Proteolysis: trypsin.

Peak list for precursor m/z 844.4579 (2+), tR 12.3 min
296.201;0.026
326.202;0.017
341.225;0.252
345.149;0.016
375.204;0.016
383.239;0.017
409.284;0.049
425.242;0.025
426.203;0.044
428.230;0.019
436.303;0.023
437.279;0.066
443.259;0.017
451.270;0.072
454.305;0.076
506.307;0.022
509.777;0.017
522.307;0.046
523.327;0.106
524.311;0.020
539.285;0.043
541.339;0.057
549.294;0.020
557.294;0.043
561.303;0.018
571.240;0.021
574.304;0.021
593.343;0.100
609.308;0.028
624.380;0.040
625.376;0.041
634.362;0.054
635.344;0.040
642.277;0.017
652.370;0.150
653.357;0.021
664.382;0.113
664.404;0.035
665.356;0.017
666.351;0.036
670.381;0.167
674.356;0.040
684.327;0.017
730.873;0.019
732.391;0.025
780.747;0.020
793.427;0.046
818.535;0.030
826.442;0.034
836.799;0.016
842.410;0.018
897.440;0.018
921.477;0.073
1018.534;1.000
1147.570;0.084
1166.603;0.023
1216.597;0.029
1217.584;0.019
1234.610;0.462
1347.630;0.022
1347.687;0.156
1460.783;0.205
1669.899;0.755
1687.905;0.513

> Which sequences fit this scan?
QVLLSEPQEAAALYR
Confidence: 99%

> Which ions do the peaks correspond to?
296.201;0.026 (unknown)
326.202;0.017 (unknown)
341.225;0.252 (b3)
345.149;0.016 (unknown)
375.204;0.016 (unknown)
383.239;0.017 (unknown)
409.284;0.049 (unknown)
425.242;0.025 (unknown)
426.203;0.044 (int PQEA)
428.230;0.019 (unknown)
436.303;0.023 (unknown)
437.279;0.066 (b4-17)
443.259;0.017 (unknown)
451.270;0.072 (y3)
454.305;0.076 (b4)
506.307;0.022 (unknown)
509.777;0.017 (y9(2+))
522.307;0.046 (y4)
523.327;0.106 (b5-18)
524.311;0.020 (b5-17)
539.285;0.043 (unknown)
541.339;0.057 (b5)
549.294;0.020 (unknown)
557.294;0.043 (unknown)
561.303;0.018 (unknown)
571.240;0.021 (unknown)
574.304;0.021 (y10(2+))
593.343;0.100 (y5)
609.308;0.028 (y11-17(2+))
624.380;0.040 (unknown)
625.376;0.041 (unknown)
634.362;0.054 (unknown)
635.344;0.040 (unknown)
642.277;0.017 (unknown)
652.370;0.150 (b6-18)
653.357;0.021 (b6-17)
664.382;0.113 (y6)
664.404;0.035 (unknown)
665.356;0.017 (y12-18(2+))
666.351;0.036 (unknown)
670.381;0.167 (b6)
674.356;0.040 (y12(2+))
684.327;0.017 (unknown)
730.873;0.019 (unknown)
732.391;0.025 (unknown)
780.747;0.020 (unknown)
793.427;0.046 (y7)
818.535;0.030 (unknown)
826.442;0.034 (unknown)
836.799;0.016 (unknown)
842.410;0.018 (unknown)
897.440;0.018 (unknown)
921.477;0.073 (y8)
1018.534;1.000 (y9)
1147.570;0.084 (y10)
1166.603;0.023 (b11)
1216.597;0.029 (y11-18)
1217.584;0.019 (y11-17)
1234.610;0.462 (y11)
1347.630;0.022 (unknown)
1347.687;0.156 (y12)
1460.783;0.205 (y13)
1669.899;0.755 (unknown)
1687.905;0.513 (precursor)

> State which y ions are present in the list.
y3, y4, y5, y6, y7, y8, y9, y10, y11, y12 and y13.